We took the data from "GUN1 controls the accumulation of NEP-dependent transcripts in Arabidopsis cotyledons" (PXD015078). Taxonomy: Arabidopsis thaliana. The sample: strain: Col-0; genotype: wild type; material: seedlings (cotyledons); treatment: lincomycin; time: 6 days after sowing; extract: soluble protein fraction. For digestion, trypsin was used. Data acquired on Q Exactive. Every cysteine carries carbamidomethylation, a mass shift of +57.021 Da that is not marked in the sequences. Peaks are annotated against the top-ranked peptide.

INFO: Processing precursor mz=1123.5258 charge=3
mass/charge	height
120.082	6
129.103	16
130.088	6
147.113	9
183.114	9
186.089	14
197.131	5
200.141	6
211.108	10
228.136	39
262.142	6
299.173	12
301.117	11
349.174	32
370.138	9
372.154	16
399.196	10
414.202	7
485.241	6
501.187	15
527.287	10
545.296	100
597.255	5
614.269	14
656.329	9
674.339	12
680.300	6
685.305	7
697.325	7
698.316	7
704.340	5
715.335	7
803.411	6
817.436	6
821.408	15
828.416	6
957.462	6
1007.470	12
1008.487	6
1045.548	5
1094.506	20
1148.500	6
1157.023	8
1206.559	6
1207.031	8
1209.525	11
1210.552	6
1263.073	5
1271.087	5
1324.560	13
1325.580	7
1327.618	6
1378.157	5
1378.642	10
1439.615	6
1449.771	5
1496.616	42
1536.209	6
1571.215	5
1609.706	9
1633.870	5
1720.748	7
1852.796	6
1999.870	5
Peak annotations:
y1 +K	147.113
y2 +D	262.142
y3 +S	349.174
y5 +PV	545.296
y6 +E	674.339
y7 +F	821.408
y9 +GE	1007.470
y10 +S	1094.506
y11 +D	1209.525
y12 +D	1324.560
y13 +D	1439.615
y14 +G	1496.616
y15 +I	1609.706
y17 +DQ	1852.796
y18 +F	1999.870
y21^2+ +ANK	1157.023
y22^2+ +V	1206.559
y23^2+ +E	1271.087
y24^2+ +L	1327.618
y25^2+ +T	1378.157
y29^2+	1571.215
b2 +IN	228.136
b3 +A	299.173
b4 +D	414.202
b5 +A	485.241
b7 +ET	715.335
b8 +L	828.416
b9 +E	957.462
y1-18	129.103
y1-17	130.088
y5-18	527.287
y6-18	656.329
y7-18	803.411
y16-17	1720.748
y21-17^2+	1148.500
b2-17	211.108
b6-17	597.255
b7-18	697.325
b7-17	698.316
a2	200.141
internal NA	186.089
internal PV	197.131
internal NAD	301.117
internal NADA	372.154
F immonium	120.082
Interpretation: INADAETLEVANKFDQIGDDDSGEFEPVSDK
Certainty: near certain
PTMs: none
Monoisotopic mass: 3367.5216 Da
Precursor error: +10.1 ppm
Bonds covered: 24 of 30
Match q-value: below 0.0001
Observed mass: 3367.556 Da
Residues the ladder does not order: I1-N2, A11-K13, D15-Q16, G23-E24, P27-V28